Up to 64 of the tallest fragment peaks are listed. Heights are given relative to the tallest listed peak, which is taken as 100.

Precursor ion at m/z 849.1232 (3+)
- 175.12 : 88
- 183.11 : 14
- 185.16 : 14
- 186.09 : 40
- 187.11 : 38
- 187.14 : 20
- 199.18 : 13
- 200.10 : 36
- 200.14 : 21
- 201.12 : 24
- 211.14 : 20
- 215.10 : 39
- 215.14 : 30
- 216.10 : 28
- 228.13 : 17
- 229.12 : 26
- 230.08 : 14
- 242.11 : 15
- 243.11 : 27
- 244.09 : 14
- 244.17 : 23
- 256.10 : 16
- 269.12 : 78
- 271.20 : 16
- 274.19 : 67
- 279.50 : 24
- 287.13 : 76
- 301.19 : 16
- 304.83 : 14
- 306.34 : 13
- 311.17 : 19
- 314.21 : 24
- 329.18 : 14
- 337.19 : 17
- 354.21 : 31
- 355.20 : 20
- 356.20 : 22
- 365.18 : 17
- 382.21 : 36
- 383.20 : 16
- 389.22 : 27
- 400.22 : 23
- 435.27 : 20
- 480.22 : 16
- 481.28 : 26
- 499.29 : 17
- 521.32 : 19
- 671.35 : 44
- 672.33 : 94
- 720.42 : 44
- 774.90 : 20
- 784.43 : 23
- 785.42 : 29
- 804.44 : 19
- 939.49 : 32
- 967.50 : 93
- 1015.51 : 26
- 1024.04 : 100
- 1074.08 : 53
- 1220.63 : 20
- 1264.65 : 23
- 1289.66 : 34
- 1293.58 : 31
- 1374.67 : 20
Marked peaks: 175.12 is y(1) | 186.09 is b(2) | 216.10 is internal-SGA | 243.11 is internal-AGN | 269.12 is b(3)-H2O | 287.13 is b(3) | 311.17 is internal-NTL-H2O | 314.21 is internal-TLV | 329.18 is internal-NTL | 356.20 is internal-LAGN | 382.21 is b(4)-H2O | 383.20 is b(4)-NH3 | 400.22 is b(4) | 435.27 is y(3) | 481.28 is b(5)-H2O | 499.29 is b(5) | 720.42 is y(5) | 774.90 is y(13) 2+ | 967.50 is y(18) 2+ | 1015.51 is y(19)-NH3 2+ | 1024.04 is y(19) 2+ | 1289.66 is y(10)-NH3
Candidate sequences:
1. ANTLVLGSGALAGNPFNIDREFLR: good, 90%
PTMs: none
Elemental formula: C113H181N33O34
Calculated monoisotopic mass: 2544.3449 Da
Share of listed intensity explained: 45%
Organism: Elysia crispata
Precursor neutral mass: 2544.348 Da
Order not fixed by the main ion series: A1-N2, G7-L11, A12-D19, R20-E21, F22-L23

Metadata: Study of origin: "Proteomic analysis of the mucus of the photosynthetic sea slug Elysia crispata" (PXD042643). Sampled organism(s): Elysia crispata. The study characterises the protein composition of mucus secreted by the photosynthetic sea slug Elysia crispata. Mucus was collected from laboratory-reared adults as three pooled samples (seven animals each) to assess sampling reproducibility and annotate mucus protein functions. Mucus extracted in Tris/urea/SDS buffer, reduced, alkylated, acetone-precipitated; SDS-PAGE, in-gel trypsin digestion; nanoLC (EASY-Spray C18, 120 min gradient) on Q Exactive Orbitrap MS/MS. The sample: material: mucus; time: adult. Proteolysis was carried out with trypsin. The mass spectrometer used was Q Exactive, with HCD as the fragmentation method.